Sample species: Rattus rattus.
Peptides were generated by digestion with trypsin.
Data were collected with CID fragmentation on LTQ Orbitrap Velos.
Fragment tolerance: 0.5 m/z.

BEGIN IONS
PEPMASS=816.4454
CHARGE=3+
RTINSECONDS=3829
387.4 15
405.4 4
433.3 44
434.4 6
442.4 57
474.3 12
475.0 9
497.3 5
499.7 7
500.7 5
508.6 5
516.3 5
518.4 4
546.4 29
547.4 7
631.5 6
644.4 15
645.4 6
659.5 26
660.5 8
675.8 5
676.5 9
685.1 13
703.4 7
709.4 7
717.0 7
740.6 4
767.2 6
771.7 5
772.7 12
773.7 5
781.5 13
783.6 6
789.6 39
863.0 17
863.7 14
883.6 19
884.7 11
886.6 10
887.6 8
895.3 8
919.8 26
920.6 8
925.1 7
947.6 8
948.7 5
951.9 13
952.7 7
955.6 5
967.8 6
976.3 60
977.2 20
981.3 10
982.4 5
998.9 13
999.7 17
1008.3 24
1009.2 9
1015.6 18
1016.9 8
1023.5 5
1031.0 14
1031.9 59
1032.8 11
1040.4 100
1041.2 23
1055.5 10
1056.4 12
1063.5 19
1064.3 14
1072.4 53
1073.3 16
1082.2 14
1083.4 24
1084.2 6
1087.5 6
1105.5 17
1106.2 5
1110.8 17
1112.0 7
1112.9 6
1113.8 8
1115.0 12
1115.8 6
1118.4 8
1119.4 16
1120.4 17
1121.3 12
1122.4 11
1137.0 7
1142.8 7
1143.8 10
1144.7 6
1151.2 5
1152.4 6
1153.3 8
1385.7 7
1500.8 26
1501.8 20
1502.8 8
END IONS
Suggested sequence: [iTRAQ8plex]-QLILNEQLEDM[Oxidation]RQELVR
Confidence: 0.99
Elemental formula: C97[13C]7H179N30[15N]O34S
Precursor error: -0.5 ppm
Intensity explained: 27%
Cleavages seen: 12 of 16
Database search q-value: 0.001
Observed mass: 2446.314 Da
Peaks accounted for:
  387.4 y3
  405.4 a1
  433.3 b1
  434.4 b1+i
  474.3 y7²⁺
  516.3 y4
  518.4 a2
  546.4 b2
  547.4 b2+i
  631.5 a3
  644.4 y5
  645.4 y5+i
  659.5 b3
  660.5 b3+i
  717.0 y11²⁺
  772.7 b4 or y12-H2O²⁺
  781.5 y12²⁺
  886.6 b5
  947.6 y7
  948.7 y7+i
  1008.3 y16²⁺
  1015.6 b6
  1031.0 b14²⁺
  1087.5 b15²⁺
  1143.8 b7
  1144.7 b7+i
  1385.7 b9
  1500.8 b10
  1501.8 b10+i